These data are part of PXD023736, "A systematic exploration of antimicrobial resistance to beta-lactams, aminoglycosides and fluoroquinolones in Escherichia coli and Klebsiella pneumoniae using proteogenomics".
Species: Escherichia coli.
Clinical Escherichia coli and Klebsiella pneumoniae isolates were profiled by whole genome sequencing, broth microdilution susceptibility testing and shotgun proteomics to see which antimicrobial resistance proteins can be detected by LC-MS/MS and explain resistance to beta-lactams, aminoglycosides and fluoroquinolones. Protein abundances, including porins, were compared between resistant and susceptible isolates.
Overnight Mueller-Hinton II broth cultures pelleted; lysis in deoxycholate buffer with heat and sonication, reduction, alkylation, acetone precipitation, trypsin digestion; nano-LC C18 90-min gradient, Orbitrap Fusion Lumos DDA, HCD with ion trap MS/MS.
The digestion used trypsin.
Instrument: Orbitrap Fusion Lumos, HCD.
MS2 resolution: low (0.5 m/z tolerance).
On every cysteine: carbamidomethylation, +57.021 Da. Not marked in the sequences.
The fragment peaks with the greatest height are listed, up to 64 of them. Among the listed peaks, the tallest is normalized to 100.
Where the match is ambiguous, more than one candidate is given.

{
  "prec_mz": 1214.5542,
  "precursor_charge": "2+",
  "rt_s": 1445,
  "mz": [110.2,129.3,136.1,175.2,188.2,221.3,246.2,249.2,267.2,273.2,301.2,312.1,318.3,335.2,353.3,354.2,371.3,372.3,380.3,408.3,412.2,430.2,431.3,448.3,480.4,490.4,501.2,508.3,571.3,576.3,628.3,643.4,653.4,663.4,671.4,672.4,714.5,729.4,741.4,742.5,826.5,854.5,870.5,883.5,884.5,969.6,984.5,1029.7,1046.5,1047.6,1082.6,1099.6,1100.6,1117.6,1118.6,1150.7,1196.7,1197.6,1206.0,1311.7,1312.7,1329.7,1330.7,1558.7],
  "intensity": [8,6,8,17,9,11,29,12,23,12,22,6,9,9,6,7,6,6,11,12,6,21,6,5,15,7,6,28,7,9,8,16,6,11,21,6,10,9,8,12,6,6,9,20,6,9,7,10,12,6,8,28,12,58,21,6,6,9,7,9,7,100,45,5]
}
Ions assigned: 110.2 -> Imm-H, 136.1 -> Imm-Y, 175.2 -> y1, 318.3 -> y2-NH3, 335.2 -> y2, 353.3 -> b3-H2O, 354.2 -> b3-NH3, 371.3 -> b3, 430.2 -> y3-H2O, 448.3 -> y3, 480.4 -> a4, 490.4 -> b4-H2O, 501.2 -> y4-H2O, 508.3 -> b4, 576.3 -> y5, 643.4 -> a5, 653.4 -> b5-H2O, 663.4 -> y6, 671.4 -> b5, 672.4 -> b5 M+1, 714.5 -> a6, 742.5 -> b6, 826.5 -> y7, 870.5 -> b7, 883.5 -> y8, 884.5 -> y8 M+1, 984.5 -> b8, 1029.7 -> y18^2+, 1046.5 -> y9, 1047.6 -> y9 M+1, 1082.6 -> b9-NH3, 1099.6 -> b9, 1100.6 -> b9 M+1, 1117.6 -> y10, 1118.6 -> y10 M+1, 1150.7 -> y20^2+, 1196.7 -> b10, 1311.7 -> b11, 1312.7 -> b11 M+1, 1329.7 -> y12, 1330.7 -> y12 M+1, 1558.7 -> y14
Top candidate: KLEHYAQNDPDAYGYSGALCR
ID confidence: very high
Close rivals: none
PTMs: only the fixed ones; Molecular formula: C105H154N30O35S; Backbone bonds with an ion: 18 of 20; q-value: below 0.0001; Source protein: Serine/threonine kinase YeaG (yeaG, P0ACY5); Residues: 233-253; Species: Escherichia coli; Precursor neutral mass: 2427.094 Da; Order not shown by the fragments: L2-E3, G17-A18